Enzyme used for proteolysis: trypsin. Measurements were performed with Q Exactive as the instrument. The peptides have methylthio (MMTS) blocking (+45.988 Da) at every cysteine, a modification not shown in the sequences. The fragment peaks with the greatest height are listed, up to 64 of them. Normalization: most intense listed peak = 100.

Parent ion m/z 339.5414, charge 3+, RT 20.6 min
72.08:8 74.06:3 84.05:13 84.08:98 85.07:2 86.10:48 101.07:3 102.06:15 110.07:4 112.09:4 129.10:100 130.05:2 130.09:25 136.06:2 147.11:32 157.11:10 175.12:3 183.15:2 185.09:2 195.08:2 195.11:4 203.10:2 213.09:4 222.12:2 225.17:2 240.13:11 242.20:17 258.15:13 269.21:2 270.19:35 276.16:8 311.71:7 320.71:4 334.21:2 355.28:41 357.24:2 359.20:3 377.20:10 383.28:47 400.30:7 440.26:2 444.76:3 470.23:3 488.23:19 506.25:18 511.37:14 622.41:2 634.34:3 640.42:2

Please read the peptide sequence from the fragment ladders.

Neutral precursor mass: 1015.602 Da, from m/z 339.5414 at charge 3+.

y-ion series, C-terminus onward, starting at 19.018 (water plus a proton):
y1 147.11: +128.09 = K
y2 276.16: +129.05 = E
y3 377.20: +101.04 = T
y4 506.25: +129.05 = E
y5 634.34: +128.09 = K
From: last y ion; to: whole peptide (MH+); difference: 382.27 = an unassigned stretch

b series, read from the N-terminus, starting from a proton (1.007):
b2 270.19: +269.18 = perhaps L/I + R (order unknown)
b3 383.28: +113.09 = L/I
b4 511.37: +128.09 = K
b5 640.42: +129.05 = E
Gap from the last b ion to MH+ - H2O: 358.18 = an unassigned stretch

That gives {269.18}LKETEK; these steps do not settle the rest. I and L are not distinguished.

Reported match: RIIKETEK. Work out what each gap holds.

269.18 = RI (calculated 269.185)
Total: 1015.603 Da calculated, 1015.602 Da from the precursor.

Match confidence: 0.99
Fragment annotation:
  74.06 y1^2+
  84.05 E-H2O immonium
  84.08 K-NH3 immonium
  86.10 L/I immonium
  102.06 E immonium
  112.09 R-NH3 immonium
  129.10 y1-H2O
  130.09 y1-NH3
  147.11 y1
  242.20 a2
  258.15 y2-H2O
  270.19 b2
  276.16 y2
  311.71 b5-H2O^2+
  320.71 b5^2+
  355.28 a3
  359.20 y3-H2O
  377.20 y3
  383.28 b3
  488.23 y4-H2O
  506.25 y4
  511.37 b4
  622.41 b5-H2O
  634.34 y5
  640.42 b5